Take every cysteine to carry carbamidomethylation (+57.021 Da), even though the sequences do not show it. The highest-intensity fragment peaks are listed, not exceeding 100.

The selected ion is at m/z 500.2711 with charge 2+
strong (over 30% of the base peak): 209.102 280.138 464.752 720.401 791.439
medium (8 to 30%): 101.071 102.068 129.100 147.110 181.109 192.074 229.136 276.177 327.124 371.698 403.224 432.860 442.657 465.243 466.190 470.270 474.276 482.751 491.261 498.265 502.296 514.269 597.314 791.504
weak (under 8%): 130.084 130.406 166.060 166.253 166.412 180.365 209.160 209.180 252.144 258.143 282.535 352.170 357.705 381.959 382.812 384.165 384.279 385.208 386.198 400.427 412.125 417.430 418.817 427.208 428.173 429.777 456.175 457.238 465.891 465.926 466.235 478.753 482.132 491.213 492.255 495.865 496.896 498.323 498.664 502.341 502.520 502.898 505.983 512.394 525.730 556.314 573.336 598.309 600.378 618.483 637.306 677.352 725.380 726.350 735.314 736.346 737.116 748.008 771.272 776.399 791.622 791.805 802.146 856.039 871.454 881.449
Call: AHAFAVQQK
Conf.: 99%
Chemical formula: C45H70N14O12 | Theoretical neutral mass: 998.5298 Da | Mass error: -2.1 ppm | From protein: Plectin (PLEC, Q15149) | Protein positions: 2190-2198 | Measured neutral mass: 998.528 Da | Order not shown by the fragments: none
Peak assignments: imm(Q) at 101.071, y1-H2O at 129.100, y1-NH3 at 130.084, y1 at 147.110, a2 at 181.109, b2 at 209.102, a3 at 252.144, y2-NH3 at 258.143, b3 at 280.138, y3-NH3 at 386.198, y3 at 403.224, b4 at 427.208, y8 2+ at 464.752, precursor-H2O 2+ at 491.261, y4 at 502.296, y5-NH3 at 556.314, y5 at 573.336, b6 at 597.314, y6 at 720.401, b7 at 725.380, y7 at 791.439

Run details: Taxonomy: Homo sapiens. Sample conditions: strain: HepaRG; material: differentiated HepaRG cells. The enzyme used for digestion was trypsin. Data were collected on 6550 iFunnel Q-TOF LC/MS.